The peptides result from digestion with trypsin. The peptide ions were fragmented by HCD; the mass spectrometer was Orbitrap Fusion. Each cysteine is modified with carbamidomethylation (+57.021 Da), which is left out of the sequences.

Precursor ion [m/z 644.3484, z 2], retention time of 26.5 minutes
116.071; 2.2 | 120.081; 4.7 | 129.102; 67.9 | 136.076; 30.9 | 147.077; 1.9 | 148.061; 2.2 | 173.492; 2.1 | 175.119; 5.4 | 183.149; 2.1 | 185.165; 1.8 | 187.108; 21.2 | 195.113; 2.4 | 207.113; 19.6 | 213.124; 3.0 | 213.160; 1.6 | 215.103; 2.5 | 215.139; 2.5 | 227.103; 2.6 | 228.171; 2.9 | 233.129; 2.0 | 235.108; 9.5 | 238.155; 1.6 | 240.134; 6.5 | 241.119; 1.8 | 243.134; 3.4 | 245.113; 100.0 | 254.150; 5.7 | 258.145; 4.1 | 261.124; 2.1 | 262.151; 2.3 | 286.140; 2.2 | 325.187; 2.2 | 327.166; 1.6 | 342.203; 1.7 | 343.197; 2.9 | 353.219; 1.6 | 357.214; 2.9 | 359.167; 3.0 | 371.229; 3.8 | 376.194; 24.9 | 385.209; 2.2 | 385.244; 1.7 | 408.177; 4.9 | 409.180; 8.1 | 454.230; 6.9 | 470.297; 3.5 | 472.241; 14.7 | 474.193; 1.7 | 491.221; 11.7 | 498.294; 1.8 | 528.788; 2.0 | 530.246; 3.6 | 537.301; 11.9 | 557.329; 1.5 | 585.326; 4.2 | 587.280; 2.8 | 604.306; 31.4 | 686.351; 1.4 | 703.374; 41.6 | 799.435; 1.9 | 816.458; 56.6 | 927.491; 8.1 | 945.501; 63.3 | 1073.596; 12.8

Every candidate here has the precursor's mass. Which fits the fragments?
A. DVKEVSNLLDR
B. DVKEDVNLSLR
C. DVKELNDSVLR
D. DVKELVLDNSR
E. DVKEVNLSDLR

Choice D (DVKELVLDNSR). Matching the b and y ions to the spectrum gives 8 for A, 8 for B, 10 for C, 14 for D and 8 for E.

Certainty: 99%
Matched peaks:
945.50,y8
816.46,y7
703.37,y6
604.31,y5
376.19,y3
187.11,a2
472.24,b4
1073.60,y9
537.30,y9(2+)
491.22,y4
927.49,y8-18
454.23,b4-18
240.13,internal-KE-18
175.12,y1
585.33,b5
258.15,internal-KE
371.23,internal-KEL
470.30,internal-VKEL
243.13,internal-EL
359.17,y3-17
228.17,internal-VK
343.20,b3
357.21,internal-VKE
587.28,y5-17
215.10,b2
215.14,internal-EL-28
262.15,y2
325.19,b3-18
528.79,y9-17(2+)
799.44,y7-17
185.17,internal-LV-28
342.20,internal-ELV
474.19,y4-17
213.16,internal-LV
353.22,internal-KEL-18
557.33,a5
686.35,y6-17